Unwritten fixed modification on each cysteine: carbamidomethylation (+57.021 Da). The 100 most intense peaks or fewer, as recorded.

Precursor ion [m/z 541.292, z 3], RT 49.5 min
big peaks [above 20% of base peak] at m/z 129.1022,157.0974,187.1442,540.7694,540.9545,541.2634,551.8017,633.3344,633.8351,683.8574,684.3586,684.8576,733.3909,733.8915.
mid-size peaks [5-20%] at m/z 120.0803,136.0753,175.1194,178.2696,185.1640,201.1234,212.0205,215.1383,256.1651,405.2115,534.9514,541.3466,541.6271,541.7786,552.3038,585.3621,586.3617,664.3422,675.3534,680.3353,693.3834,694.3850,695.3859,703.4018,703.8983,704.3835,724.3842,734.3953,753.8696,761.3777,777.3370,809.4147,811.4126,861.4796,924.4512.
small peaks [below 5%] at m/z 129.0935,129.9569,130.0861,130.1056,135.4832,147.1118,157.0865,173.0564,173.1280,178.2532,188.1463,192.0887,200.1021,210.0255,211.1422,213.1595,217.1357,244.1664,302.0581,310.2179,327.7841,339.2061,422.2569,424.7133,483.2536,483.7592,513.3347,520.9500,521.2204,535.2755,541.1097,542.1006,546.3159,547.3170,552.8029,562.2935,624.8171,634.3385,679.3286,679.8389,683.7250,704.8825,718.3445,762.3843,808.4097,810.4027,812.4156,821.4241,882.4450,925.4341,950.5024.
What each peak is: {"129.1022": "a1", "130.1056": "a1 13C", "136.0753": "immonium Y", "157.0974": "b1", "173.1280": "int. VT-CO", "175.1194": "y1", "201.1234": "int. VT", "256.1651": "b2", "339.2061": "b3-H2O", "422.2569": "y7^2+", "551.8017": "y10^2+", "552.3038": "y10^2+ 13C", "552.8029": "y10^2+ 13C2", "624.8171": "y11-NH3^2+", "633.3344": "y11^2+", "633.8351": "y11^2+ 13C", "634.3385": "y11^2+ 13C2", "675.3534": "y12-NH3^2+", "683.8574": "y12^2+", "684.3586": "y12^2+ 13C", "684.8576": "y12^2+ 13C2", "724.3842": "b13^2+", "733.3909": "y13^2+", "733.8915": "y13^2+ 13C", "734.3953": "y13^2+ 13C2"}
Sequence: [Carbamyl]-LVTYGSDRAEALKR
Estimated confidence: high, 85%
Alternative assignments: other (very low, 15%)
Mods: carbamylation on the N-terminus
Calculated mass: 1620.8584 Da
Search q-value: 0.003
Protein match: Propionyl-CoA carboxylase alpha chain, mitochondrial (Pcca, Q91ZA3)
Neutral mass: 1620.854 Da
Residues the ladder does not order: G5-D7, R8-K13

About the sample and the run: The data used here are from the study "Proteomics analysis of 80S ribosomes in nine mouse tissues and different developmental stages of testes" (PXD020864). Organism(s): Mus musculus. The proteins were cleaved with trypsin. The fragmentation method was HCD, and the measurements were made on Orbitrap Fusion Lumos.